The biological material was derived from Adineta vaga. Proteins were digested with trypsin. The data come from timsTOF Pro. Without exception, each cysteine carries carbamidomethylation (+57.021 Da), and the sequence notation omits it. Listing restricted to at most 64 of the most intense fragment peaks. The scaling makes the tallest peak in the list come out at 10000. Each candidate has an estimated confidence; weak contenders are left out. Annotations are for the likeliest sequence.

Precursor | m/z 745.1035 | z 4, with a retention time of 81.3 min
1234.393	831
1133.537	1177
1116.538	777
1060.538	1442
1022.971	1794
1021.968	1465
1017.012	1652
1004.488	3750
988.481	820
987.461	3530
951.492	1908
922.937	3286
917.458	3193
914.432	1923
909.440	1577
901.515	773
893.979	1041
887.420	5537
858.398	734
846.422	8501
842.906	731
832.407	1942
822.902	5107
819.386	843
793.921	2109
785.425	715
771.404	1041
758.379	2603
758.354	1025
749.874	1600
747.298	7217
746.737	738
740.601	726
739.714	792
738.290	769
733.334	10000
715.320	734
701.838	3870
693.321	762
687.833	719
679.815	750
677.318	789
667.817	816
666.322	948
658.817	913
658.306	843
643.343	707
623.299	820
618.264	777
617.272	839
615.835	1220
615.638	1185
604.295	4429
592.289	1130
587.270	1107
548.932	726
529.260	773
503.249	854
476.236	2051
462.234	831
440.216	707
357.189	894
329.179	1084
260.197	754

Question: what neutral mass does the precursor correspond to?
The neutral mass is 2976.385 Da, from (m/z − 1.00728) × 4.

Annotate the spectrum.
329.179 -> y3-H2O, 357.189 -> b3, 476.236 -> y4, 548.932 -> b14 3+, 587.270 -> y5-NH3, 604.295 -> y5, 617.272 -> b5, 658.306 -> y12-H2O 2+, 666.322 -> b11 2+, 693.321 -> b12-NH3 2+, 701.838 -> b12 2+, 715.320 -> y6-H2O, 733.334 -> y6, 740.601 -> precursor-H2O 4+, 758.379 -> b13 2+, 822.902 -> b14 2+, 846.422 -> y7, 858.398 -> y16-H2O 2+, 887.420 -> b15 2+, 914.432 -> b16-NH3 2+, 917.458 -> y8, 922.937 -> b16 2+, 987.461 -> b17 2+, 1004.488 -> y9, 1021.968 -> b18-H2O 2+, 1116.538 -> b9, 1133.537 -> y10

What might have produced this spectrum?
RAEMEKEELQSALEEAESALEQEEAK
Probability correct: 99%

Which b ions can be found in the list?
b3, b5, b9, b11, b12, b13, b14, b15, b16 and b17.

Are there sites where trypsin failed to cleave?
Total missed: 2 (after R1 and K6).

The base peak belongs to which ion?
mz=733.334; ion=y6; description=the last 6 residues (EQEEAK), charge 1+

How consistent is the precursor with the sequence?
The computed m/z is 745.1040; the error is therefore -0.7 ppm.